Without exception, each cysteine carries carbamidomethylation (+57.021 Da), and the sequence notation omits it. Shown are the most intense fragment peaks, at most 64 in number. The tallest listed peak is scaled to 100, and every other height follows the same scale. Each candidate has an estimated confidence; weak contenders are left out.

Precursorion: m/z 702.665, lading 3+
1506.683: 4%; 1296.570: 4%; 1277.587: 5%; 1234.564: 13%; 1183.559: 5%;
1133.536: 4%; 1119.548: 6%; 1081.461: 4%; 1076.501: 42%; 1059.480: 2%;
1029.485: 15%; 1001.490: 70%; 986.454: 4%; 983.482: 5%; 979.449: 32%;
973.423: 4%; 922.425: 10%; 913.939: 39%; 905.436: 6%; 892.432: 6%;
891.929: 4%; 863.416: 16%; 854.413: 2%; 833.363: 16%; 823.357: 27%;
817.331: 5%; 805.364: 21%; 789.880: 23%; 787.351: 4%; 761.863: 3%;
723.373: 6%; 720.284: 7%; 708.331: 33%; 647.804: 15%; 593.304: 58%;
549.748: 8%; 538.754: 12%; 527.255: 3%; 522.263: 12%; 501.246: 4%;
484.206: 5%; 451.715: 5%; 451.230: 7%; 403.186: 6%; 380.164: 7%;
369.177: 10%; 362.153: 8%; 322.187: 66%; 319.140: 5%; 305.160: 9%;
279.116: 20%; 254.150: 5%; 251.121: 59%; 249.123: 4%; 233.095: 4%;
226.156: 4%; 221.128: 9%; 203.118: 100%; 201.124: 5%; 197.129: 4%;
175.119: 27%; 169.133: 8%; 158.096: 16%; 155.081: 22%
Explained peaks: no assignments
Peptide: no reliable match

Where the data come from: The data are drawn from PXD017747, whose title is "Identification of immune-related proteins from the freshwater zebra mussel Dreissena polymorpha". Organism(s): Dreissena polymorpha. Enzyme: trypsin. The spectra were recorded on Q Exactive HF.